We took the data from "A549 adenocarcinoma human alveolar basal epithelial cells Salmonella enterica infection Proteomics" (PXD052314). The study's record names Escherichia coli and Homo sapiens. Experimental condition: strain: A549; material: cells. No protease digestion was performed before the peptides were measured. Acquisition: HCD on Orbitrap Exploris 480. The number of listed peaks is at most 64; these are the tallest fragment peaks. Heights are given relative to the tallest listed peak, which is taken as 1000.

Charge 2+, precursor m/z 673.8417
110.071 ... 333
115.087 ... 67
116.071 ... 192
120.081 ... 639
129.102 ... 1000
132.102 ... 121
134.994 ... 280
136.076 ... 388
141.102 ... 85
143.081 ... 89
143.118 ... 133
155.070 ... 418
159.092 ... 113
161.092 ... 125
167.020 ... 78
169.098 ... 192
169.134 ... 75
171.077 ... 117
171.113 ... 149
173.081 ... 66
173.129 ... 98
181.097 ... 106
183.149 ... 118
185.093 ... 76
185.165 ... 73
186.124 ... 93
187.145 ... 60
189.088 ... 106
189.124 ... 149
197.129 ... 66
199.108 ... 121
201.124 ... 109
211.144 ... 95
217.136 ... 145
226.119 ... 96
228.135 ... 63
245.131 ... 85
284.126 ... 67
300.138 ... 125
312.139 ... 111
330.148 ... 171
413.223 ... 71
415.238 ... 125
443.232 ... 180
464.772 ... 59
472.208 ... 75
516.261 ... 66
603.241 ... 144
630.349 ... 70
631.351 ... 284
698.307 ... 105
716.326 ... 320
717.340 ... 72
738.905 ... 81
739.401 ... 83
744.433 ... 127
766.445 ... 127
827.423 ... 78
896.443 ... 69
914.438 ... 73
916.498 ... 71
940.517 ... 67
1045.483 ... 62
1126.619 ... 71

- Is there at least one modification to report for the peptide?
  The answer is no.

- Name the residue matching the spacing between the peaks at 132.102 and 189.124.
  Gap 57.022: glycine (G), residue mass 57.021.

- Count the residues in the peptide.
  A total of 13 residues.

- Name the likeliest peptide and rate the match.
  TSDPAMLPTMIGL
Chance of being right: 99%

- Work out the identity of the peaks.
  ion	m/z
y1	132.10
a2	161.09
b2-H2O	171.08
y2-H2O	171.11
b2	189.09
y2	189.12
y4-H2O	415.24
b5	472.21
b6	603.24
y6	631.35
b7-H2O	698.31
b7	716.33
y7	744.43
b9	914.44
b10	1045.48

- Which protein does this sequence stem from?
  D-3-phosphoglycerate dehydrogenase (PHGDH, O43175, Homo sapiens), residues 472 to 484.

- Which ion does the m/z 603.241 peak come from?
  m/z 603.241 is due to b6, that is, the first 6 residues (TSDPAM), charge 1+.

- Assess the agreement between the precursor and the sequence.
  Compared with the calculated m/z (673.8384), the error amounts to +5.0 ppm.